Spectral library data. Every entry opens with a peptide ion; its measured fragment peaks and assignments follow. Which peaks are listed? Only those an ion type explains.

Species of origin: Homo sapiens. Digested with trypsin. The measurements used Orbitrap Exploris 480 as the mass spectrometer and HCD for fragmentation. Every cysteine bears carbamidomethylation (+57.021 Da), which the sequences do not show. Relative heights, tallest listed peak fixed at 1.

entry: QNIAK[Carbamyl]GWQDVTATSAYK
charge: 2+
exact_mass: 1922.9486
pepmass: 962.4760
mz_array: [129.102,130.086,147.111,225.096,226.082,243.109,310.176,338.181,339.164,356.191,381.211,409.218,410.202,427.229,468.243,569.292,581.305,598.331,638.328,640.329,741.370,824.399,840.443,841.431,953.481,955.466,1066.496,1083.530,1166.551,1269.596,1309.592,1326.628,1480.693,1497.726,1525.732,1568.785]
intensity_array: [0.06,0.02,0.06,0.05,0.06,0.31,0.08,0.08,0.23,0.28,0.07,0.10,0.28,0.17,0.15,0.17,0.12,0.06,0.07,0.16,0.27,0.02,0.16,0.08,0.21,0.26,0.09,0.29,0.05,0.21,0.04,1.00,0.09,0.12,0.15,0.17]
annotation: ["y1-H2O","y1-NH3","y1","b2-H2O","b2-NH3","b2","y2","b3-H2O","b3-NH3","b3","y3","b4-H2O","b4-NH3","b4","y4","y5","b5-NH3","b5","b6-NH3","y6","y7","b7-NH3","y8","b7","precursor-H2O++","y9","b9-H2O","y10","b10-NH3","y11","y12-NH3","y12","y13-NH3","y13","b14-H2O","y14"]
Est. probability: 0.90